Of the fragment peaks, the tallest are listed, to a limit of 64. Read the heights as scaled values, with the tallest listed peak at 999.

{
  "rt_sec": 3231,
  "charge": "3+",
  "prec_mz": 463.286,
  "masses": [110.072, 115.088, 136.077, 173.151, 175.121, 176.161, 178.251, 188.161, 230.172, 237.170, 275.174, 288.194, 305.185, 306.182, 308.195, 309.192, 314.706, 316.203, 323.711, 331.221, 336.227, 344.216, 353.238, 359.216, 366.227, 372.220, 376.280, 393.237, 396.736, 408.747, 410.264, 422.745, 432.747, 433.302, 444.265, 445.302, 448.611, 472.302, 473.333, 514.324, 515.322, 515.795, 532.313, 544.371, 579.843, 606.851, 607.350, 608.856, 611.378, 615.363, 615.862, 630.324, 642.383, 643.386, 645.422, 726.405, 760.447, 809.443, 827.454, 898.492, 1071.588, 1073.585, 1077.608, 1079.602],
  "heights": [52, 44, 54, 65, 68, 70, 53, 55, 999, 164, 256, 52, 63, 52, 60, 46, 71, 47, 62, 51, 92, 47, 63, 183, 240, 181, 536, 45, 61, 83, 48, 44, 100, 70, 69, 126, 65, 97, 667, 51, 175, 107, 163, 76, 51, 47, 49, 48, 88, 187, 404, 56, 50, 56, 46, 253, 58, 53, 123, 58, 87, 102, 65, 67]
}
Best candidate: [TMT6plex]-EIRDTAPK[TMT6plex] (0.99)
Mods: a TMT 6/10/11-plex tag on the N-terminus and a TMT 6/10/11-plex tag on K8; Protein: Translation initiation factor IF-2 (infB, Q24UI6); Position in protein: 384-391; Taxon: Desulfitobacterium hafniense; Observed mass: 1386.836 Da; Residues the ladder does not order: none
Ions assigned:
- cleaved tag, 230.17
- y2, 473.33
- y1, 376.28
- b4-NH3, 726.41
- b1, 359.22
- b4++, 372.22
- y7++, 515.32
- y2++, 237.17
- b5-NH3, 827.45
- b2, 472.30
- b3-NH3, 611.38
- y3, 544.37
- b3++, 314.71
- b6-NH3, 898.49
- y5, 760.45
- a1, 331.22
- y4, 645.42
- b5++, 422.75

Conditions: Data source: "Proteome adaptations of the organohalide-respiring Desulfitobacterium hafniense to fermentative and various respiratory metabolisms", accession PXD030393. The sample originates from Desulfitobacterium hafniense DCB-2. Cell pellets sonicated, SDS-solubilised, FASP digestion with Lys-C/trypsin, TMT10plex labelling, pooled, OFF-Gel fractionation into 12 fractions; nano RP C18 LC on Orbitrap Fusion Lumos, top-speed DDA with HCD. Sample conditions: strain: DCB-2; material: cells; extract: OFF-Gel peptide fraction; fraction: 07. Enzyme: trypsin. The peptide ions were fragmented by HCD; the mass spectrometer was Orbitrap Fusion Lumos.